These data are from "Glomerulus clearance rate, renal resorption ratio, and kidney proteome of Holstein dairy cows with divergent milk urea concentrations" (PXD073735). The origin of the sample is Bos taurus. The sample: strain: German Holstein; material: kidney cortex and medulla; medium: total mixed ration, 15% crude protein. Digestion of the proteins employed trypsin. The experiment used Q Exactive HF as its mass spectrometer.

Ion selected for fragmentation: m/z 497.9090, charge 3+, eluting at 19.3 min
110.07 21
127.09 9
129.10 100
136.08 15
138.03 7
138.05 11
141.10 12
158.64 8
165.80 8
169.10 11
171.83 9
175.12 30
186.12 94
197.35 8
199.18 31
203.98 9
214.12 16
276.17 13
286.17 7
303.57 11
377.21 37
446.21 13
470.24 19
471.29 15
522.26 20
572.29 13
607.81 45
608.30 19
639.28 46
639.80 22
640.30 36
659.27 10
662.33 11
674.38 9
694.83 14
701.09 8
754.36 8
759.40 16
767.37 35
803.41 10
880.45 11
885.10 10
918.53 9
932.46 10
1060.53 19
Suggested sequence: NVAM(ox)QEELEKER
ID confidence: 99%
Formula: C60H102N18O24S
Calculated mass: 1490.7035 Da
Precursor mass error: +1.1 ppm
Matched intensity: 32%
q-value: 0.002
Source protein: STAM-binding protein (STAMBP, F6PXF3)
Organism: Bos taurus
Residues the ladder does not order: N1-V2, A3-M4, L8-E11
What each peak is:
m/z 175.12: y1
m/z 186.12: a2
m/z 214.12: b2
m/z 446.21: internal-VAM(ox)Q
m/z 522.26: y8-NH3 2+
m/z 607.81: y10-CH4SO 2+
m/z 639.80: y10 2+
m/z 674.38: y5
m/z 803.41: y6
m/z 932.46: y7
m/z 1060.53: y8